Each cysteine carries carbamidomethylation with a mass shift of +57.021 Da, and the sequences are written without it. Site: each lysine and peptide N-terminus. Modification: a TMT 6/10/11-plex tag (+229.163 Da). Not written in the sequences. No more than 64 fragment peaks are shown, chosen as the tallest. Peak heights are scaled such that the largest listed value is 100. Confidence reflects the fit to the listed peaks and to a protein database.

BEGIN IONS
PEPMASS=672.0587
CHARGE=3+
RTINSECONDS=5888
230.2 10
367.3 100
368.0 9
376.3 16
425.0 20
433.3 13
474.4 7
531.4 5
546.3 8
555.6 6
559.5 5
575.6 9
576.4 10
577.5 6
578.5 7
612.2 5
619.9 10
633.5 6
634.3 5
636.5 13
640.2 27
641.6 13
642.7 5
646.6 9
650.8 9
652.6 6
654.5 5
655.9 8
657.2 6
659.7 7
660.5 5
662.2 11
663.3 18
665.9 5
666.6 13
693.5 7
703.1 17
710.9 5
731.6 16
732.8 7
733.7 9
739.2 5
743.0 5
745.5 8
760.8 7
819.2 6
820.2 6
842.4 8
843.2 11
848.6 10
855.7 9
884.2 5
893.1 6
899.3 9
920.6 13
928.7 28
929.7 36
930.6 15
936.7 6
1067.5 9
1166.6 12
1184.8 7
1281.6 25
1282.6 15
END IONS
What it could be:
1) TSLMNQYVN(deam)KK | 0.99
Mods: deamidation on N9 | Molecular formula: C81[13C]12H155N18[15N]3O25S | Calculated monoisotopic mass: 2013.1537 Da | Mass error: +0.3 ppm | Intensity explained: 41% | Neutral mass: 2013.154 Da
Fragment annotation:
367.3 → y2(2+)
929.7 → y4-18
1281.6 → b9
425.0 → y3(2+)
376.3 → y1
1282.6 → b9+i
641.6 → b9(2+)
1166.6 → b8
662.2 → b4
848.6 → y3
619.9 → y6(2+)
1067.5 → b7
842.4 → y10(2+)
474.4 → y4(2+)
820.2 → b10(2+)
531.4 → b3

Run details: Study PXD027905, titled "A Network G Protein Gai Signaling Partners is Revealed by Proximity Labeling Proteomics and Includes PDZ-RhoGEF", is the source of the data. The sample under study is from Homo sapiens. Digestion of the proteins employed trypsin. MS/MS on Orbitrap Fusion, fragmentation by CID. Fragment m/z values are accurate only to about 0.5.